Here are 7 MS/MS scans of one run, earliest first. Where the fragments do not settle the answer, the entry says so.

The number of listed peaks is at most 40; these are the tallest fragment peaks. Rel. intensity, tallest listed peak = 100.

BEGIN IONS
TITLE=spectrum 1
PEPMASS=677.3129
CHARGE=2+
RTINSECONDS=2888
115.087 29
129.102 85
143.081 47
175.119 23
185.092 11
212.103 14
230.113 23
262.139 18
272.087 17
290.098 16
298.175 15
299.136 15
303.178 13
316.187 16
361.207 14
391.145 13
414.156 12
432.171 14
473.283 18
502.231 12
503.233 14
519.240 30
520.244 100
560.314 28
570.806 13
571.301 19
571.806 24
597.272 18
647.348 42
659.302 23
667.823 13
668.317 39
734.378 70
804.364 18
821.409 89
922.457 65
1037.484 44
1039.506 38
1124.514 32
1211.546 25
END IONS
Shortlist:
- AASSDTSSSSGLQR (prob. 99%)
Formula: C51H88N18O25
Theoretical neutral mass: 1352.6168 Da
Explained intensity: 56%
Ion assignments: 115.087: a2 | 143.081: b2 | 175.119: y1 | 212.103: b3-H2O | 230.113: b3 | 272.087: int. SSD-H2O | 290.098: int. SSD | 299.136: b4-H2O | 303.178: y2 | 391.145: int. SSDT | 432.171: b5 | 473.283: y4 | 560.314: y5 | 597.272: y12-H2O²⁺ | 647.348: y6 | 734.378: y7 | 821.409: y8 | 922.457: y9 | 1037.484: y10 | 1124.514: y11 | 1211.546: y12

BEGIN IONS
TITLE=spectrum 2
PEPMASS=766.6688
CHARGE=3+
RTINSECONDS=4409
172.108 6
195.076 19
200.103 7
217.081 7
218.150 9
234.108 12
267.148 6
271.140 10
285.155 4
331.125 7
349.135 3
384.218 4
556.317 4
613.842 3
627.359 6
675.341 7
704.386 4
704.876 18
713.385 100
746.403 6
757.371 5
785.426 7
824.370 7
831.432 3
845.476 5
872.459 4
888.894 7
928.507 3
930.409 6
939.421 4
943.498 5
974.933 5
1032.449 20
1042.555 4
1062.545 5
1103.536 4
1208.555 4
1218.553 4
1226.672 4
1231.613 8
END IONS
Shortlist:
- RSLQAASASAC[Carbamidomethyl]DKADDETADTN isolated at M+1 (prob. 99%)
Formula: C88H145N29O41S
Theoretical neutral mass: 2295.9873 Da
Explained intensity: 34%
Ion assignments: 217.081: y2-NH3 | 234.108: y2 | 271.140: int. QAA | 331.125: y3-H2O | 349.135: y3 | 556.317: b5 | 627.359: b6 | 785.426: b8 | 824.370: b16²⁺ | 872.459: b9 | 888.894: b17²⁺ | 930.409: b18-H2O²⁺ | 939.421: b18²⁺ | 943.498: b10 | 974.933: b19²⁺ | 1032.449: b20²⁺ | 1103.536: b11 | 1218.553: b12

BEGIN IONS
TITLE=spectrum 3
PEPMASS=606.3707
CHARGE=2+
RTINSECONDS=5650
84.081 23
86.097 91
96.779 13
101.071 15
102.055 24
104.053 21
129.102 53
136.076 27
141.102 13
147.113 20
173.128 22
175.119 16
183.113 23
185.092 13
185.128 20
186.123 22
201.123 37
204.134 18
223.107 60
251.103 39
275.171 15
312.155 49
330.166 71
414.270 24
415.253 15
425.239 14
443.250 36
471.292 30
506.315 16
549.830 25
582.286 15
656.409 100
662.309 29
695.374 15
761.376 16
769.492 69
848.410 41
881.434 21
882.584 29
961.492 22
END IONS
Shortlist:
- LSELLGK[Carbamidomethyl]PVAK (prob. 30%)
- LSELLGKPVAK[Carbamidomethyl] (prob. 20%)
Too few site-determining ions to place the modification firmly.
Ion assignments (top candidate): 84.081: immonium K-NH3 | 86.097: immonium L/I | 102.055: immonium E | 129.102: y1-H2O | 147.113: y1 | 173.128: a2 | 183.113: b2-H2O | 201.123: b2 | 312.155: b3-H2O | 330.166: b3 | 414.270: y4 | 415.253: a4 | 425.239: b4-H2O | 443.250: b4 | 506.315: y9²⁺ | 549.830: y10²⁺ | 656.409: y6 | 769.492: y7 | 882.584: y8

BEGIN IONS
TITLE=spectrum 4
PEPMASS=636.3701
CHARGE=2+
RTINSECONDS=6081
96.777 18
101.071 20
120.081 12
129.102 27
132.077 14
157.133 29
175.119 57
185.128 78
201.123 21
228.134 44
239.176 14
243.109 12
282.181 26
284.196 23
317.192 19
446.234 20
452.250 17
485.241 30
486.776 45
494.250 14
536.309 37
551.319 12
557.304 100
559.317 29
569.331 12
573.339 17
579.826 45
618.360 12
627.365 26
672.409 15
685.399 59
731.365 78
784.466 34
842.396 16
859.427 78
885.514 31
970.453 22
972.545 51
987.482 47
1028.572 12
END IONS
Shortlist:
- LSVSTVKPLGDR (prob. 99%)
Formula: C55H98N16O18
Theoretical neutral mass: 1270.7245 Da
Explained intensity: 43%
Ion assignments: 175.119: y1 | 201.123: b2 | 282.181: b3-H2O | 486.776: y9²⁺ | 536.309: y10²⁺ | 557.304: y5 | 569.331: b6-H2O | 579.826: y11²⁺ | 627.365: precursor-H2O²⁺ | 685.399: y6 | 784.466: y7 | 885.514: y8 | 972.545: y9

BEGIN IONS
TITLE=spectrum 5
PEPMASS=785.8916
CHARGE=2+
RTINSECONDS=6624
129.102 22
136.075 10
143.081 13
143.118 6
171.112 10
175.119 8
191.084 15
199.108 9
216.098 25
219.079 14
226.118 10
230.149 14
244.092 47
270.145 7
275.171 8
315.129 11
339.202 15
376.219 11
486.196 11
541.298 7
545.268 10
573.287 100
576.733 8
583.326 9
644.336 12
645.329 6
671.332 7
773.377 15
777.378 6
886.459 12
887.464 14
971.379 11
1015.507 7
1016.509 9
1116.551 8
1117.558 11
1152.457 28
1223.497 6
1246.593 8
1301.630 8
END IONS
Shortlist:
- TPASYEYNVAVTKQ (prob. 60%)
Ion assignments: 136.075: immonium Y | 171.112: a2 | 199.108: b2 | 270.145: b3 | 275.171: y2 | 376.219: y3 | 777.378: precursor-NH3²⁺ | 1301.630: y11

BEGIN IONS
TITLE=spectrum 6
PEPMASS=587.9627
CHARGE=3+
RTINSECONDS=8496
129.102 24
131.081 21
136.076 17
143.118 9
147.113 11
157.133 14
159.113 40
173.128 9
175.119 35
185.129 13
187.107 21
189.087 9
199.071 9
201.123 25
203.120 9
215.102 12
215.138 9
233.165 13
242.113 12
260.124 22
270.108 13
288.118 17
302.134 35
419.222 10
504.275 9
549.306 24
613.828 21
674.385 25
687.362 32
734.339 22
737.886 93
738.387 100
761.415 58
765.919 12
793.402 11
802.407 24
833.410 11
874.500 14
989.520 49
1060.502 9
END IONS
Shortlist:
- [Carbamidomethyl]-TETFEALQDRIPER (prob. 35%)
Ion assignments: 131.081: a1 | 175.119: y1 | 260.124: a2 | 270.108: b2-H2O | 288.118: b2 | 549.306: y9²⁺ | 613.828: y10²⁺ | 687.362: y11²⁺ | 737.886: y12²⁺ | 738.387: y12²⁺+i | 793.402: y13-H2O²⁺ | 802.407: y13²⁺

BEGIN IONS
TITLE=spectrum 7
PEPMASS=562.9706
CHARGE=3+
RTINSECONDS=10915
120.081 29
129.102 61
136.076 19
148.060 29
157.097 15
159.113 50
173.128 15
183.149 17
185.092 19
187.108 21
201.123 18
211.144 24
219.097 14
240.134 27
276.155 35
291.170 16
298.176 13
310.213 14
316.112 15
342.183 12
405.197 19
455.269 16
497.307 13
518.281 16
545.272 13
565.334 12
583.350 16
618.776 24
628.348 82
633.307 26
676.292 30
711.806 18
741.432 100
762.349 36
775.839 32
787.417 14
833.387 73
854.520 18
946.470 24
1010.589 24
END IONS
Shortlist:
- TGKPLMIIAEDIEKE (prob. 99%)
Formula: C74H127N17O25S
Theoretical neutral mass: 1685.8910 Da
Explained intensity: 52%
Ion assignments: 148.060: y1 | 183.149: int. PL-CO | 211.144: int. PL | 276.155: y2 | 316.112: int. AED | 342.183: int. PLM | 405.197: y3 | 455.269: int. PLMI | 497.307: b5 | 518.281: y4 | 628.348: b6 | 633.307: y5 | 741.432: b7 | 762.349: y6 | 833.387: y7 | 854.520: b8 | 946.470: y8

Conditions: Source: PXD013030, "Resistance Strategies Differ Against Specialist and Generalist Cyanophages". Recorded for this sample: organism: Synechococcus; treatment: cyanophage infection. Proteins were digested with trypsin. These are HCD spectra acquired on Q Exactive.